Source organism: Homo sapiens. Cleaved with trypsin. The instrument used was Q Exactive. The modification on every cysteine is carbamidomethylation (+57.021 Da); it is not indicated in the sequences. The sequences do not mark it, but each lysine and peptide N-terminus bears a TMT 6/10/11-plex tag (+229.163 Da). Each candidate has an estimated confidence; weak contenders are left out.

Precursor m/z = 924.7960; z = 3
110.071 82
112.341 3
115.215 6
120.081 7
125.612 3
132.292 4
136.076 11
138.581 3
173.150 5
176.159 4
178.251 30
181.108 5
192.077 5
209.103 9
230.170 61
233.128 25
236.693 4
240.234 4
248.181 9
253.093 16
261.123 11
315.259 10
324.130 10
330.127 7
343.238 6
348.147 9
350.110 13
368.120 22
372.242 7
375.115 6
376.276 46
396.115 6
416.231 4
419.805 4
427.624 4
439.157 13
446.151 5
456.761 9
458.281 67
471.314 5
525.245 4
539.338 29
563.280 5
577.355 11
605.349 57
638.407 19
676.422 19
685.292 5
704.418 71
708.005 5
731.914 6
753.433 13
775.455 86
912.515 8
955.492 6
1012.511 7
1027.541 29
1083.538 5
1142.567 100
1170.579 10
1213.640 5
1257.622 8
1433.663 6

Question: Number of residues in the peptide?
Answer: The peptide has 21 residues.

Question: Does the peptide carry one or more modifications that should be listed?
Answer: Modifications to report: none.

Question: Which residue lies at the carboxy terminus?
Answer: Lysine (K)

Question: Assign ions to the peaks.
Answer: {"y1": 376.276, "y2": 539.338, "y3": 638.407, "y4": 753.433, "y6": 955.492, "y7": 1012.511, "y9": 1170.579, "y10": 1257.622, "b2": 458.281, "b3": 605.349, "b4": 704.418, "b5": 775.455, "b6": 912.515, "b6++": 456.761, "b7": 1027.541, "b8": 1142.567, "a1": 315.259, "a3": 577.355, "a4": 676.422, "AH-CO internal": 181.108, "AH internal": 209.103, "PY-CO internal": 233.128, "HD internal": 253.093, "PY internal": 261.123, "AHD internal": 324.130, "DDV internal": 330.127, "HDD internal": 368.120, "GSDD internal": 375.115, "AHDD internal": 439.157, "imm(H)": 110.071, "imm(F)": 120.081, "imm(Y)": 136.076, "intact tag": 230.170}

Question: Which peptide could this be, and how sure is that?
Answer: IDFVAHDDIPYSSAGSDDVYK - 0.99

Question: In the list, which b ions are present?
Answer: b2, b3, b4, b5, b6, b7 and b8.

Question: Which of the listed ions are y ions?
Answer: y1, y2, y3, y4, y6, y7, y9 and y10.